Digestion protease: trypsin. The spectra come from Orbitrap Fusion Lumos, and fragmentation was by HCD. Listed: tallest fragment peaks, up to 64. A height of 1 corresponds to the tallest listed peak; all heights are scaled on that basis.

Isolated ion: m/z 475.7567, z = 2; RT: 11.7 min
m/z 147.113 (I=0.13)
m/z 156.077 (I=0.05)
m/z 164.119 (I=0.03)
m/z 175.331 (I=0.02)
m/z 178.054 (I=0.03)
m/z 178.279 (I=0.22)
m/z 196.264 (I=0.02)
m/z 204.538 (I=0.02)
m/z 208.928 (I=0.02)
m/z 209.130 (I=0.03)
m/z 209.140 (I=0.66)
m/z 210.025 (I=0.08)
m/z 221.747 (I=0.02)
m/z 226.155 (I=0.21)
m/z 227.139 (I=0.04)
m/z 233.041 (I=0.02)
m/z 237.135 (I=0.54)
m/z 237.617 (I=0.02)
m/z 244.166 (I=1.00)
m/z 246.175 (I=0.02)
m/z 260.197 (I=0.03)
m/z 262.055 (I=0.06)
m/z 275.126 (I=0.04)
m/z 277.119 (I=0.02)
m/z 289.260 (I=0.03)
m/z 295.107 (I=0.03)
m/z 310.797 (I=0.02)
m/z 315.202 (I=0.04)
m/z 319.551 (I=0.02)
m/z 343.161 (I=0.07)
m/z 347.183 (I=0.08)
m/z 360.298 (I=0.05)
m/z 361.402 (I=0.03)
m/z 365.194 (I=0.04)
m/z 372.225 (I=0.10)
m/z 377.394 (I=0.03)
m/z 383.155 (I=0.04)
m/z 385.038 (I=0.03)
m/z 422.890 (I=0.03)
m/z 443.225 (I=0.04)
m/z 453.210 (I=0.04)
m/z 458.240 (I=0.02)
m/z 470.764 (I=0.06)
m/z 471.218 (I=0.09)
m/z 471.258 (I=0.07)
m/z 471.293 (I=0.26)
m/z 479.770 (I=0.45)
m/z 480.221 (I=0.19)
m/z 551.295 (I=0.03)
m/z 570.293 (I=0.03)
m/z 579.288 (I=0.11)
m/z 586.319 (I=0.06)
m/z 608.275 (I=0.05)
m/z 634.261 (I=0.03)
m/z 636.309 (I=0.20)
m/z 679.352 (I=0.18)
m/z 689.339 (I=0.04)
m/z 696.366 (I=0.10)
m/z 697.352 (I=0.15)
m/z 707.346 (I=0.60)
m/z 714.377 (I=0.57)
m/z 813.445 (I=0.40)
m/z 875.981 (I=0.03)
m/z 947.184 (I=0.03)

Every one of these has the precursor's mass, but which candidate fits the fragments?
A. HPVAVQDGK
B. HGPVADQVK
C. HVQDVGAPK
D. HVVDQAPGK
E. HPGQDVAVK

Final answer: C, HVQDVGAPK.

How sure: secure, 99%
Fragment ions: {"y1": 147.113, "a2": 209.140, "y2-18": 226.155, "y2-17": 227.139, "b2": 237.135, "y2": 244.166, "y3": 315.202, "internal-VQD": 343.161, "b3-18": 347.183, "b3": 365.194, "y4": 372.225, "y5": 471.293, "b4": 480.221, "a5": 551.295, "b5": 579.288, "y6": 586.319, "b6": 636.309, "a7": 679.352, "b7-18": 689.339, "y7-18": 696.366, "y7-17": 697.352, "b7": 707.346, "y7": 714.377, "y8": 813.445}